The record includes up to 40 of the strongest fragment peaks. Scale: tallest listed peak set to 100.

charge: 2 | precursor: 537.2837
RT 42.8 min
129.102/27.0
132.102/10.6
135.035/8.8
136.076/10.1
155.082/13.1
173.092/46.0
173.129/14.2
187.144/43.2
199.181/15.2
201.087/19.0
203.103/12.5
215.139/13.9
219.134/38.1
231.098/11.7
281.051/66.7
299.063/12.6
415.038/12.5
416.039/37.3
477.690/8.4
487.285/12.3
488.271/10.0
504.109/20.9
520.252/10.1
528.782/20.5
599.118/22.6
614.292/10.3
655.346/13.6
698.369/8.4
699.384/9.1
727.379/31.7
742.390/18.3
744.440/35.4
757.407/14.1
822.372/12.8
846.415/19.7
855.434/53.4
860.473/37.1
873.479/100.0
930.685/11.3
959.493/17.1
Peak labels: 132.10 is y1; 173.09 is a2; 201.09 is b2; 219.13 is y2; 614.29 is b5; 699.38 is a6; 727.38 is b6; 744.44 is y6; 855.43 is b7; 873.48 is y7
Best hit: AEEQRIQSL, probability 0.99
Formula: C44H76N14O17
Monoisotopic mass: 1072.5513 Da
Cleavages seen: 6 of 8
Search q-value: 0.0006

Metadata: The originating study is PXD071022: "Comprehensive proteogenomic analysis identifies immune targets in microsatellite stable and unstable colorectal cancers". Origin (species): Homo sapiens. The experiment did not involve protease digestion of the sample. Measurements were performed with Orbitrap Ascend as the instrument.